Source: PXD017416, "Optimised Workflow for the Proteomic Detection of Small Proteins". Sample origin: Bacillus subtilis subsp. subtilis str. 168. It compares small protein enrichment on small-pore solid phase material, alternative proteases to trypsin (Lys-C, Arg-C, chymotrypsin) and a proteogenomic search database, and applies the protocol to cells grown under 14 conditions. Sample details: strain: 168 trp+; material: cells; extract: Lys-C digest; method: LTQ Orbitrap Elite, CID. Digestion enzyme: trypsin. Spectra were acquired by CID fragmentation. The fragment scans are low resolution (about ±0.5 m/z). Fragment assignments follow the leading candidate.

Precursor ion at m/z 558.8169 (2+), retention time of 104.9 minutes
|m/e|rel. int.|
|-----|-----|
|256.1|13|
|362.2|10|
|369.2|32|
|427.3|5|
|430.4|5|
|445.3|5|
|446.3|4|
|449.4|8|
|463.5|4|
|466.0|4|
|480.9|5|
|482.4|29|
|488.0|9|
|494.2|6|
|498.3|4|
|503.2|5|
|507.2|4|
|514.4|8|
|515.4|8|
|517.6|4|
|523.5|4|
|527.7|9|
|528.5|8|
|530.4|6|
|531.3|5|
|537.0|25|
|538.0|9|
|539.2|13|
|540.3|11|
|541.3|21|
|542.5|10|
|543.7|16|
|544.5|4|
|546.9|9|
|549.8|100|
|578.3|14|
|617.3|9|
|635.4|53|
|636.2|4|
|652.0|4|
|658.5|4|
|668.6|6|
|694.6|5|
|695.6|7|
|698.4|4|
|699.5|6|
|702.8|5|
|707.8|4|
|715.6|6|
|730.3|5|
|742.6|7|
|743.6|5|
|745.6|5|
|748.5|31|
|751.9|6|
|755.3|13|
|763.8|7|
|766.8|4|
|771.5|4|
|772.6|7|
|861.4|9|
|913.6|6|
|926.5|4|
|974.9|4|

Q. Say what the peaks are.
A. y(4) 362.2; y(5) 449.4; y(6) 578.3; y(7) 635.4; y(8) 748.5; y(9) 861.4; y(10)++ 488.0; b(2) 256.1; b(3) 369.2; b(4) 482.4; b(5) 539.2; b(6) 668.6; b(7) 755.3; b(9) 913.6; y(7)-H2O 617.3; precursor-H2O++ 549.8; y(7) M+1 636.2

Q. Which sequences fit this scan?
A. [Carbamyl]-VLIIGESGTGK - probable, 90%

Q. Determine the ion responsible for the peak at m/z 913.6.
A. The peak at m/z 913.6 belongs to b(9), i.e. the first 9 residues (VLIIGESGT), charge 1+.

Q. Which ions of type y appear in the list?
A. y4, y5, y6, y7, y8, y9 and y10.

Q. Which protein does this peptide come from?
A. SPbeta prophage-derived sublancin-168-processing and transport ATP-binding protein SunT (sunT, P68579), residues 512 to 522.